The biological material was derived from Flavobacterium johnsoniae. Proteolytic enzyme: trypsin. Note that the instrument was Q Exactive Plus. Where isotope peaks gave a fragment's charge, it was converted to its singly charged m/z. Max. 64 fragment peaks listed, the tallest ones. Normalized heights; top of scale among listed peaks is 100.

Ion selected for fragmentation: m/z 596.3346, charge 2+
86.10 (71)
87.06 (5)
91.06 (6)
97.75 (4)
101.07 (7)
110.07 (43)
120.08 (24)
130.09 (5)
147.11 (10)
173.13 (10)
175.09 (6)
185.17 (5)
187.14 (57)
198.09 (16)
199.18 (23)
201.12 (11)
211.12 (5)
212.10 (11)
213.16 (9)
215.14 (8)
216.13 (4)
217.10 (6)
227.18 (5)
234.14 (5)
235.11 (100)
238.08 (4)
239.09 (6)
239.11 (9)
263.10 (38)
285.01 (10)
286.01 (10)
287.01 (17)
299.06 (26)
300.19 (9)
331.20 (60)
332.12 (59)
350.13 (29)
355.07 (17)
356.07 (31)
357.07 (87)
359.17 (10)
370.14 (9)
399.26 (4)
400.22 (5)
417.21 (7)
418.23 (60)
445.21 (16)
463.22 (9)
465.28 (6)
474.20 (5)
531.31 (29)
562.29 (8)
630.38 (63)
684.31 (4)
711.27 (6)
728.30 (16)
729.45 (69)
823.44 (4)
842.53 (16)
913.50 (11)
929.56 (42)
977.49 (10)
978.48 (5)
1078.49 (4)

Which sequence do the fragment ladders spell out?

The neutral mass of the precursor (m/z 596.3346, 2+) is 1190.655 Da.

With water plus a proton (19.018) as the starting point, the y ladder from the C-terminus reads:
y1 147.11: +128.09 = K
y2 234.14: +87.03 = S
y3 331.20: +97.06 = P
y4 418.23: +87.03 = S
y5 531.31: +113.08 = L/I
y6 630.38: +99.07 = V
y7 729.45: +99.07 = V
y8 842.53: +113.08 = L/I
y9 929.56: +87.03 = S
Gap between the last y ion and the whole peptide (MH+): 262.10 = a gap, perhaps D + F

b series, reading in from the N-terminus, initial value a proton (1.007):
b2 263.10: +262.09 = a gap, perhaps D + F, or M + M
b3 350.13: +87.03 = S
b4 463.22: +113.09 = L/I
b5 562.29: +99.07 = V

Combined: <262.09>SLVVLSPSK. These steps give only the mass of each gap. L is written for L/I.

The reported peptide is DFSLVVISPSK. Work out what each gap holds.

The gap of 262.09 is DF, calculated 262.095.
The peptide's calculated mass is 1190.655 Da.

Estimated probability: 99%
Identified fragments: imm. L/I at 86.10 | imm. F at 120.08 | y1-NH3+ at 130.09 | y1+ at 147.11 | SL-CO internal at 173.13 | LV-CO internal at 185.17 | SL internal at 201.12 | LV internal at 213.16 | y2-H2O+ at 216.13 | y2+ at 234.14 | a2+ at 235.11 | b2+ at 263.10 | SLV internal at 300.19 | y3+ at 331.20 | b3-H2O+ at 332.12 | b3+ at 350.13 | SLVV internal at 399.26 | y4-H2O+ at 400.22 | y4+ at 418.23 | b4-H2O+ at 445.21 | b4+ at 463.22 | y5+ at 531.31 | b5+ at 562.29 | y6+ at 630.38 | y7+ at 729.45 | y8+ at 842.53 | y9+ at 929.56